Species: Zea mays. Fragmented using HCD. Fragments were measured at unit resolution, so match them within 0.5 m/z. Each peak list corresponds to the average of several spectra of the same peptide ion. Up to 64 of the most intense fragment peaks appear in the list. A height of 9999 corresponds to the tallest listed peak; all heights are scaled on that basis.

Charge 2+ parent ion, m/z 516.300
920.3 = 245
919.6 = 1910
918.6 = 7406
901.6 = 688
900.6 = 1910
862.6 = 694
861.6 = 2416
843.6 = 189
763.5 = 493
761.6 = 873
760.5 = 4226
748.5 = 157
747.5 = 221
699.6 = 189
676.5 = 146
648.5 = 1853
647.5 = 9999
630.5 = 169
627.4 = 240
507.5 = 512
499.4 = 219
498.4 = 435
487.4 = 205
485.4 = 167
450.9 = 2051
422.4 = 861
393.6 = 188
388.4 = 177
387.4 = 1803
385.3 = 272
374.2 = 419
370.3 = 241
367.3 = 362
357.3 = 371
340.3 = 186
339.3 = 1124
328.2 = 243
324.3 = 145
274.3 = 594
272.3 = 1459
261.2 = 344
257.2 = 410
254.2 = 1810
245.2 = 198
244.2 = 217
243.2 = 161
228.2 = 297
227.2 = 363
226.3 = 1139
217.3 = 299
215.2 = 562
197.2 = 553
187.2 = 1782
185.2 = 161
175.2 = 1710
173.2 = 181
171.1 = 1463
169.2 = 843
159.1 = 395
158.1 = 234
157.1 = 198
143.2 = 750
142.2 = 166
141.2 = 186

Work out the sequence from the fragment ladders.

The neutral mass of the precursor (m/z 516.300, 2+) is 1030.585 Da.

Starting from water plus a proton (19.018), the y series reads from the C-terminus:
y1 175.2: +156.2 = R
y2 274.3: +99.1 = V
y3 387.4: +113.1 = L/I
y5 647.5: +260.1 = possibly E + M, or F + L/I, or L/I + M(+15.99), or P + Y (order not shown)
y6 760.5: +113.0 = L/I
y7 861.6: +101.1 = T
y8 918.6: +57.0 = G
How far from the last y ion to MH+? 113.0 = L/I

b series, N-terminal end first, starting from the mass of a proton (1.007):
b2 171.1: +170.1 = possibly A + V, or G + L/I (order not shown)
b3 272.3: +101.2 = T
b4 385.3: +113.0 = L/I

The steps fix LGTL(260.1 Da)LVR, where a mass stands for residues that they leave open. Mass does not tell L from I, so L stands for either.

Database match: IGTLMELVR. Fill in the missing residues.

260.1 Da is ME, whose residues add up to 260.083.
Whole peptide: calculated 1030.585 Da, measured 1030.585.

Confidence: 0.99
Marked peaks:
175.2 y1
274.3 y2
387.4 y3
647.5 y5
760.5 y6
861.6 y7
918.6 y8
171.1 b2
272.3 b3
385.3 b4
158.1 y1-NH3
257.2 y2-NH3
370.3 y3-NH3
422.4 y7-H2O²⁺
900.6 y8-H2O
450.9 y8-H2O²⁺
254.2 b3-H2O
367.3 b4-H2O
627.4 b6-H2O
143.2 a2
244.2 a3
357.3 a4
507.5 parent-H2O²⁺
388.4 y3 13C
648.5 y5 13C
761.6 y6 13C
862.6 y7 13C
919.6 y8 13C